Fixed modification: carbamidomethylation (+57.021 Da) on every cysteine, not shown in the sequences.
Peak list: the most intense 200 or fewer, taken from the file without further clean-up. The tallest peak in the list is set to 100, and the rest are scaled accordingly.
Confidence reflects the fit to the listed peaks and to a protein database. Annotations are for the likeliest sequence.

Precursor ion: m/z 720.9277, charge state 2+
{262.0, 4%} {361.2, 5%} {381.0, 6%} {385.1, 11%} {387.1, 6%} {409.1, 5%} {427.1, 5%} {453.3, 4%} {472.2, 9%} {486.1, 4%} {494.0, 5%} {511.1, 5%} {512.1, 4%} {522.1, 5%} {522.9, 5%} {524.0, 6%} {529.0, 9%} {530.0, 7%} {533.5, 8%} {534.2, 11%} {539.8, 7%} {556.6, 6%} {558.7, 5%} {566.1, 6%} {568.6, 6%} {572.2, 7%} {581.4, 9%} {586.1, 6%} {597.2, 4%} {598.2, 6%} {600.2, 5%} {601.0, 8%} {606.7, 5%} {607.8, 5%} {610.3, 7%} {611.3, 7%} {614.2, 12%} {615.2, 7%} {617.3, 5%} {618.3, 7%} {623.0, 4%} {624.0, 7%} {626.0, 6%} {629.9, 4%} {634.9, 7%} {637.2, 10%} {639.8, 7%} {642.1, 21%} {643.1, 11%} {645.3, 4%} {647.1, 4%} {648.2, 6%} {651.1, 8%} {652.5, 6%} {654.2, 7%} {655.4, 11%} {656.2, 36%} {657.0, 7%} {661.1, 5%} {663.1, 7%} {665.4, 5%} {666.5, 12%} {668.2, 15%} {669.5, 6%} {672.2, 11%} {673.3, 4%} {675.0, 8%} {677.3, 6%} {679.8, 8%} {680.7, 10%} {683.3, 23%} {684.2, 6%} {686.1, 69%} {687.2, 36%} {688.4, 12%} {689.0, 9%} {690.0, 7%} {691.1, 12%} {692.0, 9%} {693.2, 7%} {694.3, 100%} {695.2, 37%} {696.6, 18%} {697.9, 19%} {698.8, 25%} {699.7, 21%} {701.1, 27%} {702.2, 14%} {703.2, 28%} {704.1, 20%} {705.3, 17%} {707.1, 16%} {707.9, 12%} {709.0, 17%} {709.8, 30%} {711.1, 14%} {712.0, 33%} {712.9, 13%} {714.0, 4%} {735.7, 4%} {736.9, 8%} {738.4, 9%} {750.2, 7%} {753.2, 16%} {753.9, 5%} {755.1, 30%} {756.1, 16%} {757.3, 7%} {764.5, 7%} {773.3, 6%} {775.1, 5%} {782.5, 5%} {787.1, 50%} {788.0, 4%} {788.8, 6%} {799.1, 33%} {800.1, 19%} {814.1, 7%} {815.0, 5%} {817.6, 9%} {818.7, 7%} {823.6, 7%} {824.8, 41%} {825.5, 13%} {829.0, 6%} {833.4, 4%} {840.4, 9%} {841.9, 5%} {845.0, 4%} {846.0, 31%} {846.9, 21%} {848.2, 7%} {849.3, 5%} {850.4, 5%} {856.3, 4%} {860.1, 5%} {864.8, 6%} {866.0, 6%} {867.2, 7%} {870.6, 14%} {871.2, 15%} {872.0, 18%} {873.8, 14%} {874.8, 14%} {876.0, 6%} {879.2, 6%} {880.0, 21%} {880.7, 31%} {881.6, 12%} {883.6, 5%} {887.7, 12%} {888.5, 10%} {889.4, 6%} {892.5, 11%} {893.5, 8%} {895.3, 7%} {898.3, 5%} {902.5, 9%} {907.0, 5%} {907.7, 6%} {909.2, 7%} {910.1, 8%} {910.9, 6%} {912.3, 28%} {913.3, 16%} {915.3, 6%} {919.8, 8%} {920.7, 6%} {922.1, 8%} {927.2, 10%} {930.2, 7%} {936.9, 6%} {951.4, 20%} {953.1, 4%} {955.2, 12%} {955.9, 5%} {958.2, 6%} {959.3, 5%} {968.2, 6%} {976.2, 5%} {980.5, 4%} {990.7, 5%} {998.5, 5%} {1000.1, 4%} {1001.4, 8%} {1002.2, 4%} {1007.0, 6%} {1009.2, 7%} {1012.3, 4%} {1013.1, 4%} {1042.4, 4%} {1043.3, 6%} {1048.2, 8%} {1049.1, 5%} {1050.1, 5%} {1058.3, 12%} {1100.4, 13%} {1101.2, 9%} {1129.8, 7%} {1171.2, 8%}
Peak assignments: no assignments
Suggested sequence: not identified

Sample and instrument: The proteins were cleaved with trypsin. Tandem mass spectra were obtained by CID. Fragments were measured at unit resolution, so match them within 0.5 m/z.